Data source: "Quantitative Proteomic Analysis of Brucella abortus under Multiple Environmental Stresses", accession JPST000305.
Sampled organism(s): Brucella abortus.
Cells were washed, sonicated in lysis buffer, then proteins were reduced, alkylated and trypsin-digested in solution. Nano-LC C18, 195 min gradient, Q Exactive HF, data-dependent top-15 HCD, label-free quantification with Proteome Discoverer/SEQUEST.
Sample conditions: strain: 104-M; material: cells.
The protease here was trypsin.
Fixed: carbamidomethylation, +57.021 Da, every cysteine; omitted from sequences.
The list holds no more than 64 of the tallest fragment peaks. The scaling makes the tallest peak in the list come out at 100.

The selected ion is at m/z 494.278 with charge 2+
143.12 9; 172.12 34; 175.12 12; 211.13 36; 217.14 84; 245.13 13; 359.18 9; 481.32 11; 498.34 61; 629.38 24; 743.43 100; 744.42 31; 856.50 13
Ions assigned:
175.12,y1
217.14,a2
245.13,b2
359.18,b3
481.32,y4-NH3
498.34,y4
629.38,y5
743.43,y6
Top hit: MLNMPLIR
Match confidence: 0.99
Modified residues: none
Calculated monoisotopic mass: 986.5405 Da
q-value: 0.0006
Protein: NuoE, NADH dehydrogenase I, E subunit (nuoE, Q57DU7)
Location: 67-74
Taxon: Brucella abortus
Peptide ends: one end was not made by the enzyme
Order not fixed by the main ion series: M1-L2, P5-I7